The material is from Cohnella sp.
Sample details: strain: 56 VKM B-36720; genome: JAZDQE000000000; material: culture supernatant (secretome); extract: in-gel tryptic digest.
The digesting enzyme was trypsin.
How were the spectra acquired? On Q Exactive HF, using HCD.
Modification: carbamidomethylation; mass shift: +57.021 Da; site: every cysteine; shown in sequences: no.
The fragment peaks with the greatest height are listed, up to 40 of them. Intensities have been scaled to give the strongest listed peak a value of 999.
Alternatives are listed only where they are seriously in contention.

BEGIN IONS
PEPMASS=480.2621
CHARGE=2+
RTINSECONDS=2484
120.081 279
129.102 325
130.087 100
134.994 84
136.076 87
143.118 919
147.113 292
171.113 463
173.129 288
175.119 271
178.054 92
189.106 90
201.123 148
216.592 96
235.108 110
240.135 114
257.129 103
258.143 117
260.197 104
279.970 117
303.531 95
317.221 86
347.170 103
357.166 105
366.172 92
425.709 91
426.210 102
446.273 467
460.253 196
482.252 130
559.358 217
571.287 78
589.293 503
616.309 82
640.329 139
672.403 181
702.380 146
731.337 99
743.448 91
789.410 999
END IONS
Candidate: AVSIELGDR - 0.99
Calculated monoisotopic mass: 958.5084 Da
Mass error: +1.3 ppm
Matched intensity: 53%
Cleavages seen: 6 of 8
Source protein: UDP-N-acetylmuramate--L-alanine ligase (murC, A0ABT6TDF5)
Neutral mass: 958.510 Da
Stretches of unproven order: A1-V2, G7-D8
Peaks accounted for:
ion	m/z
a2	143.12
b2	171.11
internal-SI-CO	173.13
y1	175.12
internal-SI	201.12
b3-H2O	240.14
b3	258.14
y3	347.17
y4	460.25
y5-H2O	571.29
y5	589.29
y6	702.38
y7	789.41
Probably mixed in: DRSEKDFLGTIR (3+, m/z 479.59): y4 446.27, y5 559.36, b5 616.31, b6 731.34